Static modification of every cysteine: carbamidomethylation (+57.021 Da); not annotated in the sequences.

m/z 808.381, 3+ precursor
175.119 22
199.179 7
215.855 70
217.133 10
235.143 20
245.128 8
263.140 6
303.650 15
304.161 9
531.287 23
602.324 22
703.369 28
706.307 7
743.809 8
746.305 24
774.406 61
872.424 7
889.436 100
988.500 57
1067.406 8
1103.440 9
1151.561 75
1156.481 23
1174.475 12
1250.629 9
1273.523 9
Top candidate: SGNPSM[Oxidation]GVGAGNGAVYVDATANLER
Match confidence: high, 90%
Modified residues: oxidation on M6; Explained intensity: 70%; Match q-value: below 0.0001; Organism: Streptococcus mutans; Neutral mass: 2422.121 Da
Fragment annotation: 889.436 is y8 | 1151.561 is y10 | 774.406 is y7 | 988.500 is y9 | 703.369 is y6 | 746.305 is b8 | 531.287 is y4 | 602.324 is y5 | 175.119 is y1 | 235.143 is VY-CO internal | 1250.629 is y11 | 304.161 is y2 | 263.140 is VY internal

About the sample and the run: This sample is of Streptococcus mutans serotype C origin. Experimental condition: material: cytoplasmic membrane; medium: Terleckyj defined medium; genotype: srtA deletion. Cleaved with trypsin. The data come from Q Exactive HF.